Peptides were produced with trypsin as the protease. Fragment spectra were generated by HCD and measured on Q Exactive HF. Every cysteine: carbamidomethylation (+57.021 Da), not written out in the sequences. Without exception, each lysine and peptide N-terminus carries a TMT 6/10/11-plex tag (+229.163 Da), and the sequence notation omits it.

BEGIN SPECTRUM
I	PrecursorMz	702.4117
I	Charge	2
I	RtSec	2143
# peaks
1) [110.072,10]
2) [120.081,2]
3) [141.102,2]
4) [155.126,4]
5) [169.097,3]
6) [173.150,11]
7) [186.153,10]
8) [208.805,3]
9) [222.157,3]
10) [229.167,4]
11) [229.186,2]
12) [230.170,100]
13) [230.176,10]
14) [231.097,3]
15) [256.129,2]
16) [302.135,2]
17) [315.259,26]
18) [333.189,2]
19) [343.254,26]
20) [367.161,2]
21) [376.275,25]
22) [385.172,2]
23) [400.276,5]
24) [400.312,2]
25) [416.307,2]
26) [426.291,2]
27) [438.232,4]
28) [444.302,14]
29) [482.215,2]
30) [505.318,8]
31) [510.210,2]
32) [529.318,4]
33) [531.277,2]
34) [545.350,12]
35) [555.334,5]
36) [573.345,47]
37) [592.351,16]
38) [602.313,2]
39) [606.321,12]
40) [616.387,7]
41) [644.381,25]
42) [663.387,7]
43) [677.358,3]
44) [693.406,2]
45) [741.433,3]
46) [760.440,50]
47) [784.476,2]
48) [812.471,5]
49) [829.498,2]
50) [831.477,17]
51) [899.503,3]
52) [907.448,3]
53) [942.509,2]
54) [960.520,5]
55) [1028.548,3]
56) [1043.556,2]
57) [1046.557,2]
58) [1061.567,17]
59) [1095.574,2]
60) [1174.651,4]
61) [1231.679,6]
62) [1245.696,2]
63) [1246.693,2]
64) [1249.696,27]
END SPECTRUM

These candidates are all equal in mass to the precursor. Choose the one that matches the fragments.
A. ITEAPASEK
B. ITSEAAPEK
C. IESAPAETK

A. Number of matched b and y ions: 16 for A, 9 for B and 5 for C.

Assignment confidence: 0.99
Ions assigned: [(141.102, "internal AP-CO"), (169.097, "internal AP"), (230.170, "tag ion"), (231.097, "internal TE"), (256.129, "internal PAS"), (302.135, "internal TEA"), (315.259, "a1"), (343.254, "b1"), (376.275, "y1"), (385.172, "internal PASE"), (416.307, "a2"), (426.291, "b2-H2O"), (444.302, "b2"), (505.318, "y2"), (545.350, "a3"), (555.334, "b3-H2O"), (573.345, "b3"), (592.351, "y3"), (616.387, "a4"), (644.381, "b4"), (663.387, "y4"), (693.406, "parent-H2O++"), (741.433, "b5"), (760.440, "y5"), (784.476, "a6"), (812.471, "b6"), (831.477, "y6"), (899.503, "b7"), (942.509, "y7-H2O"), (960.520, "y7"), (1028.548, "b8"), (1043.556, "y8-H2O"), (1061.567, "y8")]